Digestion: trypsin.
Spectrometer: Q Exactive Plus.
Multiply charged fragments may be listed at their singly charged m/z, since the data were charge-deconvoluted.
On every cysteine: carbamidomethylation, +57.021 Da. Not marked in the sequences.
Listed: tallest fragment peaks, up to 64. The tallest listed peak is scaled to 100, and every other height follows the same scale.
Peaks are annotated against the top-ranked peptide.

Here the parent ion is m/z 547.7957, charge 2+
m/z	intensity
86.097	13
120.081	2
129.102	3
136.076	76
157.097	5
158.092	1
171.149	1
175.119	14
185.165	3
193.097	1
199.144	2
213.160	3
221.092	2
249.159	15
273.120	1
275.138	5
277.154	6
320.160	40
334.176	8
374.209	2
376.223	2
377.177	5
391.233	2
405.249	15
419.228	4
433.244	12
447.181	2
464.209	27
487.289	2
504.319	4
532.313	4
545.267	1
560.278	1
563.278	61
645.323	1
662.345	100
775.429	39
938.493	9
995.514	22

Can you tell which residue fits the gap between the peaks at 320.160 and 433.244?
A residue mass of 113.084, that of leucine or isoleucine (L/I), matches the observed gap of 113.084.

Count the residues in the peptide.
The peptide is 10 residues long.

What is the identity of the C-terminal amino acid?
Arginine (R).

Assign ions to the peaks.
y6	662.345
imm(Y)	136.076
y5	563.278
b3	320.160
y7	775.429
y4	464.209
y9	995.514
internal YI-CO	249.159
a4	405.249
y1	175.119
imm(L/I)	86.097
b4	433.244
y8	938.493
internal GYI	334.176
internal YI	277.154
y3	377.177
b2	157.097
b5	532.313
a5	504.319
internal IV	213.160
a2	129.102
internal IV-CO	185.165
internal GY	221.092
y4-NH3	447.181
internal VV	199.144
internal YIV	376.223
y5-H2O	545.267
y2-NH3	273.120
internal GY-CO	193.097
y1-NH3	158.092
internal VV-CO	171.149
y6-NH3	645.323

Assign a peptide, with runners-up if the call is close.
VGYIVVSSDR
Chance of being right: 99%